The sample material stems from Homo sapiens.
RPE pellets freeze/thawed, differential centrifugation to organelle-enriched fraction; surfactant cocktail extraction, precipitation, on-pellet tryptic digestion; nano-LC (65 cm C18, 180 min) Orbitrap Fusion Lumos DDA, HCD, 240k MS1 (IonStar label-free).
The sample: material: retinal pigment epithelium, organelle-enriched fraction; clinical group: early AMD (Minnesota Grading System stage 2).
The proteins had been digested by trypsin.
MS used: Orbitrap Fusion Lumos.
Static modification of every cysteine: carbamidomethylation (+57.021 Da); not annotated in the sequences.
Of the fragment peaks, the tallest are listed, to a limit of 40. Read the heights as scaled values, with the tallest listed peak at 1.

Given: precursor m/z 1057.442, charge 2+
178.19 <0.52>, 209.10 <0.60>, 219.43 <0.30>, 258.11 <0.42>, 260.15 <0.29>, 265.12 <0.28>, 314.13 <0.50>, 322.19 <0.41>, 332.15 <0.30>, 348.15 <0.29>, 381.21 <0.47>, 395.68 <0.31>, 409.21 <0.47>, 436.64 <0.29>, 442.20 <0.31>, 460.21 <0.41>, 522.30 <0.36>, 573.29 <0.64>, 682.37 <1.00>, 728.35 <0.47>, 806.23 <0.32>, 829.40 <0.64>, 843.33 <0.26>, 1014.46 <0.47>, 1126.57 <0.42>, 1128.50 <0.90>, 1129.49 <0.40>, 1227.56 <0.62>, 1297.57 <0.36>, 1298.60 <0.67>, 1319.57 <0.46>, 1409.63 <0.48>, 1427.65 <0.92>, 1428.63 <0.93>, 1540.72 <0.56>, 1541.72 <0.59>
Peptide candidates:
#1 AHLSICFPDYDGPNTYED (high)
Modifications: only the fixed ones
Formula: C93H128N22O33S
Monoisotopic mass: 2112.8735 Da
Protein: Guanine nucleotide-binding protein G(t) subunit alpha-1 (GNAT1, P11488)
Position in protein: 277-294
Species: Homo sapiens
Precursor neutral mass: 2112.869 Da
Order not fixed by the main ion series: A1-H2, S4-I5, C6-F7, P8-D11, G12-D18
Peak labels: b2 +AH (209.10), b3 +L (322.19), b5 +SI (522.30), b7 +CF (829.40), b11 (1319.57)